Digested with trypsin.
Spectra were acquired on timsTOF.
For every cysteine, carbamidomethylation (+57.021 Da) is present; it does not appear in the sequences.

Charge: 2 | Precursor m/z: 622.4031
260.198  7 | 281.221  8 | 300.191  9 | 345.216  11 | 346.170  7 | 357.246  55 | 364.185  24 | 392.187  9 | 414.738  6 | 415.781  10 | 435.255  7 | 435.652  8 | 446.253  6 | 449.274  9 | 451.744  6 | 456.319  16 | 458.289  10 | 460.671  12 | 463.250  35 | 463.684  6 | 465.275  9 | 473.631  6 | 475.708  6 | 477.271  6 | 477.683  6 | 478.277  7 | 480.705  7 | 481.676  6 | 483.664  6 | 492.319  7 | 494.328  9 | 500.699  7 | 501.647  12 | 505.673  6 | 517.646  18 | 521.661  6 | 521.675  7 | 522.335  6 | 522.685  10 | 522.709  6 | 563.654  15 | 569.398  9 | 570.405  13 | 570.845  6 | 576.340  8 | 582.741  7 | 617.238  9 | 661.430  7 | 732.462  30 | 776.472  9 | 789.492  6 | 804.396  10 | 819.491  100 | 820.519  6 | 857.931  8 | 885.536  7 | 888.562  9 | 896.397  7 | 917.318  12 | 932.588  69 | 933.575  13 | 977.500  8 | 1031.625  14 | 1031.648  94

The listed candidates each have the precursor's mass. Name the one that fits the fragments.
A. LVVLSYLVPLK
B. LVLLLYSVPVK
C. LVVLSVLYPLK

A = LVVLSYLVPLK. The matched b and y ions number 8 for A, 1 for B and 6 for C.

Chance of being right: 0.99
Fragment ions:
260.198,y2
300.191,internal-VLS
357.246,y3
364.185,internal-LSY
456.319,y4
458.289,y8-NH3^2
463.250,internal-VLSY
477.271,internal-LSYL
494.328,b5-H2O
569.398,y5
732.462,y6
819.491,y7
932.588,y8
1031.648,y9